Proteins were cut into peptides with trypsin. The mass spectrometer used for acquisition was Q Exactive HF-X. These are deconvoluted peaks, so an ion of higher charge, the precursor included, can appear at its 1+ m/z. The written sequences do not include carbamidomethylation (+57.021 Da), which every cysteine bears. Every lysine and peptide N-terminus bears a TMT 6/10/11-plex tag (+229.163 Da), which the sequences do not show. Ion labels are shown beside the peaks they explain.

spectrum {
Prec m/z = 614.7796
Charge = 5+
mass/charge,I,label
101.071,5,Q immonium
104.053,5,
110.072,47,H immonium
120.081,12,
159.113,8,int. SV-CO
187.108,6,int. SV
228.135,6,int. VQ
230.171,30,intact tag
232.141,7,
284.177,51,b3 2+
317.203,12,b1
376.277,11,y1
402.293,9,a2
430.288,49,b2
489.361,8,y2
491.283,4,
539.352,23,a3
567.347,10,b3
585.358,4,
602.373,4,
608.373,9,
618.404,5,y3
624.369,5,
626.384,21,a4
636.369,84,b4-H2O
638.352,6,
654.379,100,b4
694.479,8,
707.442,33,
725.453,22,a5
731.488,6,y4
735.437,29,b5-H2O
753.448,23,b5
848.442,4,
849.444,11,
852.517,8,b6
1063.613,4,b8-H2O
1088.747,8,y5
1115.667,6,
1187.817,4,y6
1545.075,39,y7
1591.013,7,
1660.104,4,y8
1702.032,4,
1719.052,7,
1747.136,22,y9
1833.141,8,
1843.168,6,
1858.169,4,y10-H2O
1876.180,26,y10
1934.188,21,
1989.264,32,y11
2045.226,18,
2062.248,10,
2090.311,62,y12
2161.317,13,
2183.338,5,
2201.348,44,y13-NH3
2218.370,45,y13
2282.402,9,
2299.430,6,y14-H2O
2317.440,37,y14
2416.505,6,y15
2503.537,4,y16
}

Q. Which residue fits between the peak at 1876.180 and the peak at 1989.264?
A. The gap comes to 113.084. The residue that fits is leucine or isoleucine (L/I), residue mass 113.084.

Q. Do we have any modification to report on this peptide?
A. None.

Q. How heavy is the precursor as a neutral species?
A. Neutral mass: 3068.862 Da; formula: (m/z − 1.00728) × 5.

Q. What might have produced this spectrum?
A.
1) SLHSVVQTLESDKVKLELK	99%

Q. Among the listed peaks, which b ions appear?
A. b1, b2, b3, b4, b5 and b6.